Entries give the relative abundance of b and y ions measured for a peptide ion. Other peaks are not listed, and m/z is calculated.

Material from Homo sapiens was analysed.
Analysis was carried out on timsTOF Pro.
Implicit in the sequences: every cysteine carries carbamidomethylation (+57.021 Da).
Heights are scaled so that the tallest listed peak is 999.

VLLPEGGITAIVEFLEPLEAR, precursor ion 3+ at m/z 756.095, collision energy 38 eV
1. 1064.635 283 [b11]
2. 951.551 134 [b10]
3. 827.462 731 [y7]
4. 779.466 745 [b8]
5. 714.378 462 [y6]
6. 666.382 895 [b7]
7. 585.336 731 [y5]
8. 246.156 999 [y2]

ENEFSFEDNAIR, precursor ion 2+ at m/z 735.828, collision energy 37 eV
1. 1227.564 765 [y10]
2. 1098.521 292 [y9]
3. 951.453 999 [y8]
4. 864.421 584 [y7]
5. 754.304 525 [b6]
6. 717.353 850 [y6]
7. 607.236 539 [b5]
8. 588.310 435 [y5]
9. 520.204 532 [b4]
10. 473.283 383 [y4]
11. 373.135 746 [b3]
12. 359.240 519 [y3]
13. 244.093 675 [b2]

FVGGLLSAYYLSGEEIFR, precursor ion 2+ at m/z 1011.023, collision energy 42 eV
1. 1347.658 823 [y11]
2. 1276.621 637 [y10]
3. 1113.557 670 [y9]
4. 1071.551 637 [b10]
5. 950.494 878 [y8]
6. 908.488 878 [b9]
7. 837.410 680 [y7]
8. 750.378 494 [y6]
9. 674.387 779 [b7]
10. 587.355 999 [b6]
11. 474.271 648 [b5]

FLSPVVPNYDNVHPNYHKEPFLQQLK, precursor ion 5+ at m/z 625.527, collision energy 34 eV
1. 1135.571 521 [y18++]
2. 1054.040 999 [y17++]
3. 1002.562 435 [y8]
4. 996.526 450 [y16++]
5. 873.519 64 [y7]
6. 544.313 435 [b5]
7. 516.314 457 [y4]
8. 261.160 392 [b2]

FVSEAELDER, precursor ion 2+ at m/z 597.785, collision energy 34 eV
1. 1047.495 475 [y9]
2. 948.427 999 [y8]
3. 861.395 716 [y7]
4. 661.315 824 [y5]
5. 532.273 899 [y4]
6. 304.162 724 [y2]

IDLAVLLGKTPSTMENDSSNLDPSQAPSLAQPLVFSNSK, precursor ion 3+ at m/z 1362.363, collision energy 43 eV
1. 1533.769 292 [b30++]
2. 1387.758 423 [y13]
3. 1314.147 715 [b25++]
4. 1206.602 361 [b23++]
5. 1100.566 577 [y21++]
6. 1100.562 622 [b21++]
7. 1090.589 184 [y10]
8. 1057.050 707 [y20++]
9. 1019.552 446 [y9]
10. 943.482 553 [b18++]
11. 891.493 669 [y8]
12. 885.973 377 [y17++]
13. 694.383 999 [y13++]
14. 625.392 476 [b6]
15. 582.288 776 [y5]
16. 512.308 469 [b5]
17. 435.220 538 [y4]

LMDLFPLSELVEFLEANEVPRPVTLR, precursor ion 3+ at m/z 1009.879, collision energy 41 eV
1. 1392.253 39 [y24++]
2. 1334.739 258 [y23++]
3. 1278.197 337 [y22++]
4. 1258.675 204 [b11]
5. 1204.663 730 [y21++]
6. 1159.607 143 [b10]
7. 1156.136 315 [y20++]
8. 1099.594 269 [y19++]
9. 1056.078 369 [y18++]
10. 1046.523 64 [b9]
11. 991.557 244 [y17++]
12. 937.594 261 [y8]
13. 935.015 774 [y16++]
14. 917.480 147 [b8]
15. 885.481 462 [y15++]
16. 830.448 226 [b7]
17. 820.960 279 [y14++]
18. 747.425 218 [y13++]
19. 717.364 233 [b6]
20. 620.311 870 [b5]
21. 590.844 347 [y10++]
22. 473.243 283 [b4]
23. 360.159 999 [b3]
24. 245.132 304 [b2]

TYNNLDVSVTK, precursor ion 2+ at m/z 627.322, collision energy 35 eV
1. 989.526 438 [y9]
2. 875.483 707 [y8]
3. 761.440 999 [y7]
4. 648.356 192 [y6]
5. 606.288 469 [b5]
6. 533.329 730 [y5]
7. 347.229 815 [y3]

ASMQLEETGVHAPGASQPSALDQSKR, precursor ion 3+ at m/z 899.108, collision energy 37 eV
1. 1183.541 823 [b11]
2. 1139.575 897 [y22++]
3. 1083.033 860 [y21++]
4. 953.990 999 [y19++]
5. 890.392 675 [b8]
6. 817.453 481 [y7]
7. 531.260 518 [b5]
8. 518.305 768 [y4]
9. 501.272 870 [y9++]
10. 418.175 897 [b4]

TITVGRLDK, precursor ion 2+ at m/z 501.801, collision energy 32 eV
1. 901.547 462 [y8]
2. 856.489 213 [b8]
3. 788.462 999 [y7]
4. 687.415 171 [y6]
5. 588.346 439 [y5]
6. 375.224 301 [y3]

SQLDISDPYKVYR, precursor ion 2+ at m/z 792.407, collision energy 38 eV
1. 1409.695 186 [b12]
2. 1368.716 145 [y11]
3. 1255.632 386 [y10]
4. 1246.631 227 [b11]
5. 1027.521 482 [y8]
6. 940.489 241 [y7]
7. 825.462 689 [y6]
8. 759.352 386 [b7]
9. 728.409 289 [y5]
10. 644.325 523 [b6]
11. 557.293 717 [b5]
12. 437.251 469 [y3]
13. 338.182 792 [y2]
14. 216.098 999 [b2]